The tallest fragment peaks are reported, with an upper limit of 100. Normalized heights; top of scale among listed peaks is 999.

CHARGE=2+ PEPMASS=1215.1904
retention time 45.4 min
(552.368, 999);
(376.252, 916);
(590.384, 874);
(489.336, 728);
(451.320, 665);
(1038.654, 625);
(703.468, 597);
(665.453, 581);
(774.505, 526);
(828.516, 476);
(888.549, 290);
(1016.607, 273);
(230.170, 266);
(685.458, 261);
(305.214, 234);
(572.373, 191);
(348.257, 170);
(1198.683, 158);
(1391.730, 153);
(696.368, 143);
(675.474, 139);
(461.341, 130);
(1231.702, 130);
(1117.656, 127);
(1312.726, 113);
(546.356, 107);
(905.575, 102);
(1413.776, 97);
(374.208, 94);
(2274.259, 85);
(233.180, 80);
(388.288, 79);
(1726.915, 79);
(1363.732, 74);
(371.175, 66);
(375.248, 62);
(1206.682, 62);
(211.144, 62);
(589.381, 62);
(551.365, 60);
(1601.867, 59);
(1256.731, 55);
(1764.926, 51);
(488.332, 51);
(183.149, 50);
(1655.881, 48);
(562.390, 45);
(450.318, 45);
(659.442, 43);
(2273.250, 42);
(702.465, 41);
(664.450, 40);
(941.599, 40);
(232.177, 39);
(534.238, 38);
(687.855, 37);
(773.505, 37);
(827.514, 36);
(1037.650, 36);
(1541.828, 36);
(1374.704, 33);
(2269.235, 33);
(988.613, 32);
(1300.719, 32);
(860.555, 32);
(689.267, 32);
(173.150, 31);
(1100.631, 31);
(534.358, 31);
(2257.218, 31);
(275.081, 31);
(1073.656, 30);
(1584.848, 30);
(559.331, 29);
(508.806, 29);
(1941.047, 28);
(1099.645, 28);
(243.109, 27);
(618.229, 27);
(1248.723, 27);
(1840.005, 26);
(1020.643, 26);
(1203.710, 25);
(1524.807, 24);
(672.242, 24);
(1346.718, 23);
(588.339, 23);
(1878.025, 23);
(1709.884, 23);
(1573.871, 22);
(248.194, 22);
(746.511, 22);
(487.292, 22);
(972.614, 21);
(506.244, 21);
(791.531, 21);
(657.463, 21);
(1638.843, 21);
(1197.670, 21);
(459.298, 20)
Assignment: [TMTpro]-AITIANQTNC[Carbamidomethyl]PLYITK[TMTpro]
Certainty: 99%
Molecular formula: C96[13C]14H183N23[15N]4O31S | Bond coverage: 15 of 15 | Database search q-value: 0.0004 | Organism: Homo sapiens | Observed mass: 2428.366 Da | Order not fixed by the main ion series: none
Explained peaks: 451.320 = y(1); 552.368 = y(2); 665.453 = y(3); 828.516 = y(4); 941.599 = y(5); 1038.654 = y(6); 1198.683 = y(7); 1312.726 = y(8); 1413.776 = y(9); 1541.828 = y(10); 1655.881 = y(11); 1726.915 = y(12); 1840.005 = y(13); 1941.047 = y(14); 376.252 = b(1); 489.336 = b(2); 590.384 = b(3); 703.468 = b(4); 774.505 = b(5); 888.549 = b(6); 1016.607 = b(7); 1117.656 = b(8); 1231.702 = b(9); 1391.730 = b(10); 1601.867 = b(12); 1764.926 = b(13); 1878.025 = b(14); 534.358 = y(2)-H2O; 1020.643 = y(6)-H2O; 1524.807 = y(10)-NH3; 1638.843 = y(11)-NH3; 1709.884 = y(12)-NH3; 572.373 = b(3)-H2O; 685.458 = b(4)-H2O; 1099.645 = b(8)-H2O; 1100.631 = b(8)-NH3; 1374.704 = b(10)-NH3; 1584.848 = b(12)-NH3; 348.257 = a(1); 461.341 = a(2); 562.390 = a(3); 675.474 = a(4); 746.511 = a(5); 860.555 = a(6); 988.613 = a(7); 1203.710 = a(9); 1363.732 = a(10); 1573.871 = a(12); 1206.682 = parent-NH3^2; 183.149 = PL-CO internal; 211.144 = PL internal; 243.109 = NQ internal; 275.081 = NC[Carbamidomethyl] internal; 371.175 = C[Carbamidomethyl]PL internal; 374.208 = PLY internal; 487.292 = PLYI internal; 534.238 = C[Carbamidomethyl]PLY internal; 588.339 = PLYIT internal; 305.214 = whole tag

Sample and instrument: The sample was obtained from Homo sapiens. Recorded for this sample: material: cells; health: childhood B cell precursor acute lymphoblastic leukemia; extract: soluble protein after heat treatment; fraction: 56. Proteins were subjected to digestion with trypsin. Acquired on Q Exactive HF with HCD.